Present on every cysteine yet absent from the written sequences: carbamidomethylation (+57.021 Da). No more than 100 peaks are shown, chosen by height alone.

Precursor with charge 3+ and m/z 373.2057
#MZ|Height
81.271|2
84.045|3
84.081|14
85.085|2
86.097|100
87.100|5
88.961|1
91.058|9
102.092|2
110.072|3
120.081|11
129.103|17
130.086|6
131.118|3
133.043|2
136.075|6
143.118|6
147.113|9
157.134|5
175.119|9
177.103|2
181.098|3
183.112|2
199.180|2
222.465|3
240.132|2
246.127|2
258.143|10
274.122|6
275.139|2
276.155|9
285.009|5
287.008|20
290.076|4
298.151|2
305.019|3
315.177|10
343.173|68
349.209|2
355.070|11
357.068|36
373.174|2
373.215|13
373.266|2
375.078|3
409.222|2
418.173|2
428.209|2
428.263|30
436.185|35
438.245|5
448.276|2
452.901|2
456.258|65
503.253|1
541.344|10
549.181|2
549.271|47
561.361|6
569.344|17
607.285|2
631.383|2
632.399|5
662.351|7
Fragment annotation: immonium L/I 86.097; b3 343.173; b4 456.258; y4 549.271; y3 436.185; a4 428.263; b5 569.344; y1-H2O 129.103; immonium K-NH3 84.081; a5 541.344; y2-H2O 258.143; a3 315.177; y2 276.155; y1 147.113; y5 662.351; y1-NH3 130.086; internal LC 274.122; immonium L/I 13C 87.100; b4-H2O 438.245; immonium E-H2O 84.045; immonium C(cam) 133.043; immonium K-NH3 13C 85.085; y4++ 275.139; internal LC-CO 246.127; y3-H2O 418.173
Shortlist:
#1 RGELLLCEK | 99%
Calculated monoisotopic mass: 1116.5961 Da; Backbone bonds with an ion: 6 of 8; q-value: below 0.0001; Protein's organism: Verticillium dahliae; Neutral mass: 1116.595 Da

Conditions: Sample source (organism): Verticillium dahliae JR2. Recorded for this sample: strain: JR2; material: mycelium; medium: potato dextrose medium; time: 72 h growth; extract: GFP-Trap affinity pull-down. The peptides come from proteins digested with trypsin. Tandem mass spectra were obtained on Q Exactive HF. Fragments with a clear isotope pattern were recalculated as singly charged ions.